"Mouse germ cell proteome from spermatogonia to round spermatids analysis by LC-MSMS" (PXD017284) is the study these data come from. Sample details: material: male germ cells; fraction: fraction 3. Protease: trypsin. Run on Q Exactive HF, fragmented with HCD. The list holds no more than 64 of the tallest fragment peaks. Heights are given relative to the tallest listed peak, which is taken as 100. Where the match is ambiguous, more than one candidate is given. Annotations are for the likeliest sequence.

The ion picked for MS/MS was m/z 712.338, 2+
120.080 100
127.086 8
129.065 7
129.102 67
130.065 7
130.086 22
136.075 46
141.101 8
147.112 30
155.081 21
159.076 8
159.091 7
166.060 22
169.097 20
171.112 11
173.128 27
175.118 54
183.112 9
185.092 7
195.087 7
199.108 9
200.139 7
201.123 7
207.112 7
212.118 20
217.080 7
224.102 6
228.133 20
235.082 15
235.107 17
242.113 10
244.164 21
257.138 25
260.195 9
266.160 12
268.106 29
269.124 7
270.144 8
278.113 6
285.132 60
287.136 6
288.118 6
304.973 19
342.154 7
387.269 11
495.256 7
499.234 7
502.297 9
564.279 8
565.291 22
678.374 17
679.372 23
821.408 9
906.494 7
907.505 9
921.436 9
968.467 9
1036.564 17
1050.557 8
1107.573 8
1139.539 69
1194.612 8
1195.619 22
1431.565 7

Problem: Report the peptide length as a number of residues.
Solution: A total of 12 residues.

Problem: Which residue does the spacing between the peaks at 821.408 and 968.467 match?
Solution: A residue mass of 147.068, that of phenylalanine (F), matches the observed gap of 147.059.

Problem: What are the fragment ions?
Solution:
mz,ion
120.080,F immonium
1139.539,y10
285.132,b2
175.118,y1
257.138,a2
387.269,y3
968.467,y8
502.297,y4
821.408,y7
342.154,b3

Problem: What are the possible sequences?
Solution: FHGNFGFDDLVR 99%